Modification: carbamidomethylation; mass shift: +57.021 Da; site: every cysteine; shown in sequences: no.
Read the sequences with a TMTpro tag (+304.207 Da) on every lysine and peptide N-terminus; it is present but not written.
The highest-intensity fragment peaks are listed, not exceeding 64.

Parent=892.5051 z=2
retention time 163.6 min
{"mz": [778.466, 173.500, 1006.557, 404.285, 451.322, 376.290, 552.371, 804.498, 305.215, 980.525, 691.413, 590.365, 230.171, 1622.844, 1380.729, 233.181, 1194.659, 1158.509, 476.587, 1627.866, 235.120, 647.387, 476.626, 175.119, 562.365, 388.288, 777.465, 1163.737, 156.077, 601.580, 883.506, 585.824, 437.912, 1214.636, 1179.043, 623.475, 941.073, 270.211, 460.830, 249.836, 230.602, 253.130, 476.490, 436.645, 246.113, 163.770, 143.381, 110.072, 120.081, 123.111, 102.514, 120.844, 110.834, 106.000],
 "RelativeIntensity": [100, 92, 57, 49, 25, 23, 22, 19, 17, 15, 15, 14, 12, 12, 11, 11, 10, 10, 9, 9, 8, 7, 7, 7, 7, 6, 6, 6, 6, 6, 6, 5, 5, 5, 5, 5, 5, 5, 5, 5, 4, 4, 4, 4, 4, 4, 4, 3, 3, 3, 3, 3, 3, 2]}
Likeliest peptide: VWTLSDPETK
Chance of being right: 0.99
Chemical formula: C69[13C]14H132N14[15N]4O24; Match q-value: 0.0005; Protein match: WD repeat-containing protein 1 (Wdr1, O88342); Position in protein: 558-567; Observed mass: 1782.996 Da; Specificity: one end was not made by the enzyme; Stretches of unproven order: S5-D6, P7-E8
Peak labels: 451.32 (y1); 552.37 (y2); 778.47 (y4); 980.53 (y6); 1194.66 (y8); 1380.73 (y9); 404.29 (b1); 590.37 (b2); 691.41 (b3); 804.50 (b4); 1006.56 (b6); 1214.64 (b8-H2O); 376.29 (a1); 562.37 (a2); 883.51 (prec-H2O++); 305.22 (intact tag)

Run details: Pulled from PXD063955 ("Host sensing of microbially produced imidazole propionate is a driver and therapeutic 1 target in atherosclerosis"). Sample source (organism): Mus musculus. Cleavage enzyme: trypsin. Acquisition: HCD on Orbitrap Fusion.